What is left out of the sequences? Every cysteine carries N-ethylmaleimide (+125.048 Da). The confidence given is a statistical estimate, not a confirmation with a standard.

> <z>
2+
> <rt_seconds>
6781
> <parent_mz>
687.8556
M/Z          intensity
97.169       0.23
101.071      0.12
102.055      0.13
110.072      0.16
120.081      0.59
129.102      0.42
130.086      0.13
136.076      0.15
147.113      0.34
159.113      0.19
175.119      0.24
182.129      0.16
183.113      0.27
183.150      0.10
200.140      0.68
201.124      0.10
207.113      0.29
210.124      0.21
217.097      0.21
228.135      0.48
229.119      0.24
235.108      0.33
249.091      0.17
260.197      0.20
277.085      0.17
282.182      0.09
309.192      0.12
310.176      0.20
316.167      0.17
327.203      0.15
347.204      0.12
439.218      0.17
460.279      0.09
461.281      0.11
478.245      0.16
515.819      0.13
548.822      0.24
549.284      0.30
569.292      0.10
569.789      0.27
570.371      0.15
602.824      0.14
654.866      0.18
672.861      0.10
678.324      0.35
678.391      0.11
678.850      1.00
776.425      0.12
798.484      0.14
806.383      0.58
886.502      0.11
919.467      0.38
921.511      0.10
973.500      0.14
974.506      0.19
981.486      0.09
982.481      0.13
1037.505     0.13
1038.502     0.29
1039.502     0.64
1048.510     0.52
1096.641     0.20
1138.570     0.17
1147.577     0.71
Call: QVVELQEAMATR (prob. 99%)
PTMs: none; Elemental formula: C57H99N17O20S; Taxon: Drosophila melanogaster
Identified fragments: a1 = 101.071, Imm-E = 102.055, y1 = 175.119, a2 = 200.140, int(VE-CO) = 201.124, b2-H2O = 210.124, b2 = 228.135, int(VE) = 229.119, b3-H2O = 309.192, b3-NH3 = 310.176, b3 = 327.203, y3 = 347.204, b4-NH3 = 439.218, y4 = 478.245, y5 = 549.284, y6 = 678.324, prec-H2O^2 = 678.850, y7 = 806.383, y8 = 919.467, y9 = 1048.510, y10 = 1147.577

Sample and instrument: The sample was taken from Drosophila melanogaster. Sample conditions: strain: S2R+; material: cells; genotype: control knockdown (lacZ dsRNA). The proteins had been digested by trypsin. Mass spectrometer Q Exactive Plus, fragmentation HCD.